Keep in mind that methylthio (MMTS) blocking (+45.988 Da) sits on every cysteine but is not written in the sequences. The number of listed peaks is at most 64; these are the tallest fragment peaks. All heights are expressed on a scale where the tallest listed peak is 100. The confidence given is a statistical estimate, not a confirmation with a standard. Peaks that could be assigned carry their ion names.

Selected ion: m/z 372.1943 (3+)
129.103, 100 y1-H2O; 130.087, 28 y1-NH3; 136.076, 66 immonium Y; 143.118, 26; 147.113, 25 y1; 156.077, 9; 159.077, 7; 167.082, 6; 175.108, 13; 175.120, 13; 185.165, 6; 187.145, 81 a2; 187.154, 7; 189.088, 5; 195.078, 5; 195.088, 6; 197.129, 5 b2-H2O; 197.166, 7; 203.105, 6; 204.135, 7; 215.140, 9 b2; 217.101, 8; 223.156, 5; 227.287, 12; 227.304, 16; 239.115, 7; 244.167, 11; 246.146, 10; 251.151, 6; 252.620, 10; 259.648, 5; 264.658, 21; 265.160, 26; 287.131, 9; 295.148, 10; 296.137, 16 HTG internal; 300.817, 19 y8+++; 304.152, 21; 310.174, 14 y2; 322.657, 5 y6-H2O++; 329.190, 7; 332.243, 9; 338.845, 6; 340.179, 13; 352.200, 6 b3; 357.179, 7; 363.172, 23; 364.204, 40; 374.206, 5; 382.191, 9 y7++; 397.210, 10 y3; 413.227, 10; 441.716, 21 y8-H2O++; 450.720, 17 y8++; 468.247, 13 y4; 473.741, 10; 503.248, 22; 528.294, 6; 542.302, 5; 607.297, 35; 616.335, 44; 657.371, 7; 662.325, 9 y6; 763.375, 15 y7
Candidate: TLHTGHASYK
Match confidence: 99%
Mods: none
Elemental formula: C49H75N15O15
Mass error: +3.9 ppm
Intensity explained: 46%
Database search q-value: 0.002
Neutral mass: 1113.561 Da

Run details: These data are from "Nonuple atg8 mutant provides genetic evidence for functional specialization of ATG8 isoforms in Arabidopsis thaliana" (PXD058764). Sample from Arabidopsis thaliana. The study tests whether the nine ATG8 isoforms of Arabidopsis thaliana have specialised functions, using a nonuple atg8 mutant complemented with single isoforms. Proximity labelling proteomics (TurboID fused to ATG8A or ATG8H, with TurboID alone as control) in seedlings under nitrogen starvation or control medium identifies isoform-specific interactors. The sample: strain: Col-0; material: seedlings, 7-day-old; extract: streptavidin pull-down of biotinylated proteins, on-bead trypsin digest. Cleavage enzyme: trypsin. The instrument was Orbitrap Exploris 480, and the fragmentation method was HCD.